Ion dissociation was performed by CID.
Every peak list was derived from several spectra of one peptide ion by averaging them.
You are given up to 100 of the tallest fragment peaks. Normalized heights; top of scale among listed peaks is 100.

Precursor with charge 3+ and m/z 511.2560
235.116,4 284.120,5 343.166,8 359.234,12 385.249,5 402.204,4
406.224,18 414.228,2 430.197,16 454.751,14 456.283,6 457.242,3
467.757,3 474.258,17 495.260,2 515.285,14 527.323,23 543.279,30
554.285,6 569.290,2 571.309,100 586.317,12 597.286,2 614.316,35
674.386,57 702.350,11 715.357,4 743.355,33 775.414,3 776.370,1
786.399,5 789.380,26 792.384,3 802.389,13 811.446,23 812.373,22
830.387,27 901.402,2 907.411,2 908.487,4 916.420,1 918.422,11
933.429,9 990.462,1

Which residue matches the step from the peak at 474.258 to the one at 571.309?
The gap comes to 97.051. The residue that fits is proline (P), residue mass 97.053.

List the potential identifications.
RADSIAESMPDALR
Confidence in the match: 99%

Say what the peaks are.
571.309 y5
614.316 b6
743.355 b7
543.279 b5
830.387 b8
789.380 y7
812.373 b8-H2O
474.258 y4
430.197 b4
515.285 a5
802.389 a8
359.234 y3
586.317 a6
702.350 y6
918.422 y8
343.166 b3
554.285 y5-NH3
284.120 int(PDA)
715.357 a7
402.204 a4
597.286 b6-NH3
901.402 y8-NH3

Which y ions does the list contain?
y3, y4, y5, y6, y7 and y8.